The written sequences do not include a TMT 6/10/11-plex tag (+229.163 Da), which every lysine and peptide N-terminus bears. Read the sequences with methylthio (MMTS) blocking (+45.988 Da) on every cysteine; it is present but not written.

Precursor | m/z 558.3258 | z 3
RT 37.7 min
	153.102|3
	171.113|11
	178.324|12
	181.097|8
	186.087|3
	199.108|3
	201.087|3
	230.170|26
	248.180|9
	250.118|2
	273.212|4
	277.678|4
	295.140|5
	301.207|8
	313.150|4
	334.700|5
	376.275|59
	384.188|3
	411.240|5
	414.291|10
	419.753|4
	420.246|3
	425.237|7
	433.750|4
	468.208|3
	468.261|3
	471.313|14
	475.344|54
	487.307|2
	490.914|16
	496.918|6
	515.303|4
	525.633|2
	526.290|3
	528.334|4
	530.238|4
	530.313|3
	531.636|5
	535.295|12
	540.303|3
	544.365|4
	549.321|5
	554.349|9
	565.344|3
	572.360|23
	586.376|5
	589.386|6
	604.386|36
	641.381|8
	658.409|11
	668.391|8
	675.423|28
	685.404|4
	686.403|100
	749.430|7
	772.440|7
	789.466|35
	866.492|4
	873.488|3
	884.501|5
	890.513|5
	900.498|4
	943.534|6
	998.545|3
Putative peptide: ALGTNPTNAEVK
Reliability: 99%
Next best: none
Mods: only the fixed ones; Chemical formula: C67[13C]8H127N17[15N]2O23; Calculated mass: 1671.9561 Da; Cleavages seen: 11 of 11; Protein match: Myosin light chain 1/3, skeletal muscle isoform (Myl1, P05977); Organism: Mus musculus; Observed mass: 1671.956 Da
What each peak is: 171.11 is internal-LG, 181.10 is internal-PT-H2O, 186.09 is internal-NA, 199.11 is internal-PT, 201.09 is internal-AE, 230.17 is tag ion, 273.21 is a1, 295.14 is internal-TNP-H2O, 301.21 is b1, 313.15 is internal-TNP, 376.28 is y1, 384.19 is internal-PTNA, 414.29 is b2, 471.31 is b3, 475.34 is y2, 544.37 is a4, 554.35 is b4-H2O, 572.36 is b4, 586.38 is y3-H2O, 604.39 is y3, 658.41 is a5, 668.39 is b5-H2O, 675.42 is y4, 686.40 is b5, 772.44 is y5-NH3, 789.47 is y5, 866.49 is b7-H2O, 873.49 is y6-NH3, 884.50 is b7, 890.51 is y6, 998.55 is b8

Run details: Organism(s): Mus musculus. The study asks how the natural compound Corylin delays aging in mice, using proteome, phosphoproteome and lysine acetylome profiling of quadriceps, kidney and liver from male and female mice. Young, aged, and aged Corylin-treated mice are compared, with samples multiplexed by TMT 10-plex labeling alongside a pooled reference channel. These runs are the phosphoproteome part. Experimental condition: strain: C57BL/6J; material: quadriceps muscle; extract: TiO2 phosphopeptide enrichment (acetyl-lysine flow-through); sex: male; mixed groups: young, aged, aged + Corylin, pooled reference. enzyme=trypsin. The instrument was Orbitrap Fusion Lumos.